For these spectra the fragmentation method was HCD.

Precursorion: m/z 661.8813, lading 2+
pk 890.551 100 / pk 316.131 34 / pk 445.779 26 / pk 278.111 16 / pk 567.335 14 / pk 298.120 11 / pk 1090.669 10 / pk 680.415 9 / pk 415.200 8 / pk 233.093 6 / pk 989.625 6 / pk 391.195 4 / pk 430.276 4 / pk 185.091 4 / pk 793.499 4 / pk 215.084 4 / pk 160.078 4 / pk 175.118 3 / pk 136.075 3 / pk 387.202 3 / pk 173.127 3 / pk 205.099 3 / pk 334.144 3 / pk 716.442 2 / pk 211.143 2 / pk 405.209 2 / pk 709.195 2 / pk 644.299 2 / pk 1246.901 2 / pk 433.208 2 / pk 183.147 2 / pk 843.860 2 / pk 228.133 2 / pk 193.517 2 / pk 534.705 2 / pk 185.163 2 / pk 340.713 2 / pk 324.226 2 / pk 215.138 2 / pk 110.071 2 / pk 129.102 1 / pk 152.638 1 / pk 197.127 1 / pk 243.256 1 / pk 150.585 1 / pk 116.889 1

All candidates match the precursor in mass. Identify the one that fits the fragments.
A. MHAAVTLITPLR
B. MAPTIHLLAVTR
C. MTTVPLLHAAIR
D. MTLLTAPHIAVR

MTTVPLLHAAIR, listed as C. Compare the matched b and y ions: 1 for A, 1 for B, 13 for C and 3 for D.

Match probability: 99%
Matched peaks: y1 at 175.118, y4 at 430.276, y5 at 567.335, y6 at 680.415, y6++ at 340.713, y7 at 793.499, y8 at 890.551, y8++ at 445.779, y9 at 989.625, y10 at 1090.669, b2 at 233.093, b3 at 334.144, b4 at 433.208, b2-H2O at 215.084, b3-H2O at 316.131, b4-H2O at 415.200, a2 at 205.099, int(PL-CO) at 183.147, int(VP) at 197.127, int(PL) at 211.143, int(PLL) at 324.226, H immonium at 110.071